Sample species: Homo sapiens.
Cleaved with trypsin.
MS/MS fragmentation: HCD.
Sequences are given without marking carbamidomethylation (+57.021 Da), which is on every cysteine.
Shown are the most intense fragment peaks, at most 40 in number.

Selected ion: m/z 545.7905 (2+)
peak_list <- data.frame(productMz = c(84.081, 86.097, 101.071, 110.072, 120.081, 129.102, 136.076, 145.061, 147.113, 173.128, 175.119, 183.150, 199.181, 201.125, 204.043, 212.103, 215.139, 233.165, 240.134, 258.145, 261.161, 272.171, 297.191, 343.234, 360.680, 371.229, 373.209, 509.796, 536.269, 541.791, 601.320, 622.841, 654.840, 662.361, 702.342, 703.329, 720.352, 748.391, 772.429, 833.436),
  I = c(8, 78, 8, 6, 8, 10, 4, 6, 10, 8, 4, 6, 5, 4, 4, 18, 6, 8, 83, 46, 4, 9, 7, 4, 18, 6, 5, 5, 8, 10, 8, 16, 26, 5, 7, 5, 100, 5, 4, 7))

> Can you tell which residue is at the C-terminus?
Lysine (K).

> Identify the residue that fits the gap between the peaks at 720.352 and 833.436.
The distance between the peaks is 113.084, which fits the residue mass of leucine or isoleucine (L/I), 113.084.

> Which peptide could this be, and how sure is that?
(+43.01)-TLLPSTSNSK 99%

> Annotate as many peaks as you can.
[(147.113, "y1"), (536.269, "y5"), (720.352, "y7"), (360.680, "y7(2+)"), (833.436, "y8"), (145.061, "b1"), (258.145, "b2"), (371.229, "b3"), (129.102, "y1-18"), (702.342, "y7-18"), (703.329, "y7-17"), (240.134, "b2-18"), (343.234, "a3"), (84.081, "imm. K-17"), (86.097, "imm. L/I")]